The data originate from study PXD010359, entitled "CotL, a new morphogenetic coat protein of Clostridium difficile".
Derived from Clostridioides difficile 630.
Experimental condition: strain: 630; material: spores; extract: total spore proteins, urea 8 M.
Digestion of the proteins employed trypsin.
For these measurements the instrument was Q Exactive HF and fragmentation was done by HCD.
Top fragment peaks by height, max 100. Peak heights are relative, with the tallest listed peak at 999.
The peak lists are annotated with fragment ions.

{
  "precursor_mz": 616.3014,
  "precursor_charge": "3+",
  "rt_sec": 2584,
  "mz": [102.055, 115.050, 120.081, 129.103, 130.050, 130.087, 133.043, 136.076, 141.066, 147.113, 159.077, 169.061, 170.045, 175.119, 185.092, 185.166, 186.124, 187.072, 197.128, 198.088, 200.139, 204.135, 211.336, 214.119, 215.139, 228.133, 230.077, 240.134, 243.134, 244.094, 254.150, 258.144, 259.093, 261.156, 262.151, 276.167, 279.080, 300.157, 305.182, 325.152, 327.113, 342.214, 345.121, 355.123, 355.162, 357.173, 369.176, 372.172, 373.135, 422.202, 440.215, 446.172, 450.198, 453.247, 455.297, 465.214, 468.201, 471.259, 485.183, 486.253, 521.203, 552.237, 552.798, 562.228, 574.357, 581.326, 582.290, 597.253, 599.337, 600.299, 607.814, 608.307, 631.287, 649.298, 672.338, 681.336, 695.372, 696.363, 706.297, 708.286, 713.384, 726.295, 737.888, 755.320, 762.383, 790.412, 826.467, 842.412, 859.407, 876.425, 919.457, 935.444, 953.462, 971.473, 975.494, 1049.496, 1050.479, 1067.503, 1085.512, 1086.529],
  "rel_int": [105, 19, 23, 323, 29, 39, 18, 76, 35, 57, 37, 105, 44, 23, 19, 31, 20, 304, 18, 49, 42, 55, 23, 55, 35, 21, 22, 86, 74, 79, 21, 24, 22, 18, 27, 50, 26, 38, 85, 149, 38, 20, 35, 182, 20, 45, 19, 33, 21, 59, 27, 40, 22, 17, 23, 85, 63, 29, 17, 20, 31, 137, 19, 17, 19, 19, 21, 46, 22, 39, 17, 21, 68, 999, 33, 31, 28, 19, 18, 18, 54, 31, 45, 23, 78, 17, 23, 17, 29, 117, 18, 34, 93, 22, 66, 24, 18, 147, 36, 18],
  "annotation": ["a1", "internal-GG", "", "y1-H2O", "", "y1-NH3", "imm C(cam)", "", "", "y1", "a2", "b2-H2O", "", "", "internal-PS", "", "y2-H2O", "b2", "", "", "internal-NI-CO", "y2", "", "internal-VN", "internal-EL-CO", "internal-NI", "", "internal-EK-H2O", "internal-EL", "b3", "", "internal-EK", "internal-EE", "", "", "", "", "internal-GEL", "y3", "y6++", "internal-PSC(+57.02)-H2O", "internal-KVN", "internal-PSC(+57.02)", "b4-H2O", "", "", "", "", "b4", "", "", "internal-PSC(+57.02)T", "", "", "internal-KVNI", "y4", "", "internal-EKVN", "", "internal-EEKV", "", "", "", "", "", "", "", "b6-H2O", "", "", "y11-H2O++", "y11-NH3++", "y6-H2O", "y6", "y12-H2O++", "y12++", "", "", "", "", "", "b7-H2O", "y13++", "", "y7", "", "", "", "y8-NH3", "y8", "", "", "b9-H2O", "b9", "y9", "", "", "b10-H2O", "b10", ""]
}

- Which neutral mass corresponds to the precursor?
  1845.882 Da, where the mass equals 3 times (m/z − 1.00728).

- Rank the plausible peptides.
  1) EGGELEEKVNIPSC(+57.02)TGK (very high, 99%)

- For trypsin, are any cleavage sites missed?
  1, after K8.